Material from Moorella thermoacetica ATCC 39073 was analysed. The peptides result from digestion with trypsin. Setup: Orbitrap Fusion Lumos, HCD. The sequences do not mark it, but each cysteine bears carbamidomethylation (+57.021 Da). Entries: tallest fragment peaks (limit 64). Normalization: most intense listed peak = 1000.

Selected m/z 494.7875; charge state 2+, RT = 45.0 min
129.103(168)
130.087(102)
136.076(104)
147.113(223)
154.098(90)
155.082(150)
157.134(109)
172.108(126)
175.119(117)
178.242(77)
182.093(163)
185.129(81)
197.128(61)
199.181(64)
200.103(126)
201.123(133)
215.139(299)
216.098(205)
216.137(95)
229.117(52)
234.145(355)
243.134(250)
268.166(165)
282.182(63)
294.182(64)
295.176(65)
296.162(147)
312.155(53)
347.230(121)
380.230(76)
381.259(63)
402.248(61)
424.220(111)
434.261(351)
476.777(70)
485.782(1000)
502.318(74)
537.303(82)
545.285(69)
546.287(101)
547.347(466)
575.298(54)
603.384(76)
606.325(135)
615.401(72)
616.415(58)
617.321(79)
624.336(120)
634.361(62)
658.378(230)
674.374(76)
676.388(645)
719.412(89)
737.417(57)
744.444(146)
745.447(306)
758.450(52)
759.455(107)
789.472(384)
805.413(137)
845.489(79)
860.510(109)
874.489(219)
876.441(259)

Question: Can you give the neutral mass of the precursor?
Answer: It comes to 987.560 Da, via (m/z − 1.00728) × 2.

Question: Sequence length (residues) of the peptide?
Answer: It has 9 residues.

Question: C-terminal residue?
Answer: The residue is lysine (K).

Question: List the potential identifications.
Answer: QAIELSLSK
Reliability: near certain

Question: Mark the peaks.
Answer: 129.103: y1-H2O; 130.087: y1-NH3; 147.113: y1; 157.134: int. AI-CO; 172.108: a2; 182.093: b2-H2O; 185.129: int. AI; 200.103: b2; 201.123: int. LS; 215.139: int. IE-CO; 216.137: y2-H2O; 234.145: y2; 243.134: int. IE; 295.176: b3-H2O; 296.162: b3-NH3; 347.230: y3; 424.220: b4-H2O; 434.261: y4; 485.782: parent-H2O^2+; 537.303: b5-H2O; 547.347: y5; 624.336: b6-H2O; 658.378: y6-H2O; 676.388: y6; 737.417: b7-H2O; 789.472: y7; 860.510: y8